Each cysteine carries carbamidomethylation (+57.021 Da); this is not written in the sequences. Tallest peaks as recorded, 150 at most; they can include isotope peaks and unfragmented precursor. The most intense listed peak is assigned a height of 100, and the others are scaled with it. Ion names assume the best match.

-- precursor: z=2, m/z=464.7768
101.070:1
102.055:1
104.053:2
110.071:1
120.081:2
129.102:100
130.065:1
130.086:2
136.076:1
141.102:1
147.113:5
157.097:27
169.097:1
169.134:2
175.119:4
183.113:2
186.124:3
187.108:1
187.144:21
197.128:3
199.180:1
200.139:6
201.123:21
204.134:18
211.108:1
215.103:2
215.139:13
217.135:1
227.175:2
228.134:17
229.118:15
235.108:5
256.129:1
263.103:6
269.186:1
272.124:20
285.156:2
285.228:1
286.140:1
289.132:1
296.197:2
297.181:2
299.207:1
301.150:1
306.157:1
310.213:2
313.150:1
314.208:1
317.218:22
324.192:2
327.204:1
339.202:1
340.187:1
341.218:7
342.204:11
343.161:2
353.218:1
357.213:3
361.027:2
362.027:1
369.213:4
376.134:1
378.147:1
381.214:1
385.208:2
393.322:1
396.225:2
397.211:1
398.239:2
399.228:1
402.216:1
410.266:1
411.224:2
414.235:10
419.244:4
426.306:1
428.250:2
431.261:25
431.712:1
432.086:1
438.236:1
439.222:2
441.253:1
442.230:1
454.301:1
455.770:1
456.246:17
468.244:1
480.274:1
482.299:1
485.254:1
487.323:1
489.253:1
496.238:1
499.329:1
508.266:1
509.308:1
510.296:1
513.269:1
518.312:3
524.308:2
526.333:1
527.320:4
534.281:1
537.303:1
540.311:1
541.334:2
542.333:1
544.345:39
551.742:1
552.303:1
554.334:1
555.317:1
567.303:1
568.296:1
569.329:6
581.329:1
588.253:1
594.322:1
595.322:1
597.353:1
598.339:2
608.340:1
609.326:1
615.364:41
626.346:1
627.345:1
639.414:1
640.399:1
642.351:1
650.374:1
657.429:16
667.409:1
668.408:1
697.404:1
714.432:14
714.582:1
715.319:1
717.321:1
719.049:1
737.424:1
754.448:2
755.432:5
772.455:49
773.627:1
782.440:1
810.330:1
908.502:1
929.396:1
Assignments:
y1: 147.113
y2: 204.134
y3: 317.218
y4: 431.261
y5: 544.345
y6: 657.429
y7: 772.455
b2: 157.097
b3: 272.124
b4: 385.208
b8: 782.440
y1-17: 130.086
y2-18: 186.124
y2-17: 187.108
y3-18: 299.207
y4-17: 414.235
y5-17: 527.320
y6-17: 640.399
y7-18: 754.448
y7-17: 755.432
b6-18: 594.322
a2: 129.102
a4: 357.213
prec-18^2: 455.770
int IL-28: 199.180
int LN-28: 200.139
int DI-28: 201.123
int VD: 215.103
int IL: 227.175
int LN: 228.134
int DI: 229.118
int NLG: 285.156
int ILN: 341.218
int DIL: 342.204
int LNLG: 398.239
int ILNL: 454.301
int DILN: 456.246
b6-18 isotope: 595.322
Candidate: GVDILNLGK (high)
Elemental formula: C41H73N11O13; Explained intensity: 69%; Bonds covered: 7 of 8; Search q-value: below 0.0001; Measured neutral mass: 927.539 Da; Residues the ladder does not order: G1-V2

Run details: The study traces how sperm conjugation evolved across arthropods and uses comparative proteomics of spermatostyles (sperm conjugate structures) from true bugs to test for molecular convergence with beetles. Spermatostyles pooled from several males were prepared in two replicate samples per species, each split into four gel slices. Experimental condition: organism: Cuerna striata; material: spermatostyles (pooled from several males); extract: SDS-PAGE gel slice, in-gel tryptic digest; fraction: gel slice 4. The peptides result from digestion with trypsin. Instrument used: Orbitrap Fusion Lumos.